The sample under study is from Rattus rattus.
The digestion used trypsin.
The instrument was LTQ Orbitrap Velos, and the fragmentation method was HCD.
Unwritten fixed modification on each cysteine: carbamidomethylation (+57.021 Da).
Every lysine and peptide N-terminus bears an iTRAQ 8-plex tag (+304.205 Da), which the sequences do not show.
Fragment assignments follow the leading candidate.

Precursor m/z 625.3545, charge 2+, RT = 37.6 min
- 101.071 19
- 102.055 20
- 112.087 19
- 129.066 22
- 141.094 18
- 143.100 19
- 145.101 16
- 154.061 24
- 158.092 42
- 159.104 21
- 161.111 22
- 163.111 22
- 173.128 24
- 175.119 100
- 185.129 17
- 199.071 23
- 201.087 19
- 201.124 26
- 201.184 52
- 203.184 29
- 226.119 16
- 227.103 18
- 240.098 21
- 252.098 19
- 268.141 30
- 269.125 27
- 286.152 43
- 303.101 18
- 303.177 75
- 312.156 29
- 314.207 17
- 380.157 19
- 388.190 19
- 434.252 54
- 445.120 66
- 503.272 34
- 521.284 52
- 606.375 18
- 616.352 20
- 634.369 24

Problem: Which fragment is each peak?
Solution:
* 175.119 = y1 +R
* 303.177 = y2 +Q
* 503.272 = y4 +AE
* 616.352 = y5 +L
* 434.252 = b1 +E
* 521.284 = b2 +S
* 634.369 = b3 +L
* 158.092 = y1-NH3
* 286.152 = y2-NH3
* 606.375 = a3
* 314.207 = internal-SLL
* 101.071 = imm(Q)
* 102.055 = imm(E)
* 112.087 = imm(R-NH3)

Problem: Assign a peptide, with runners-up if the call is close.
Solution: ESLLAEQR - confident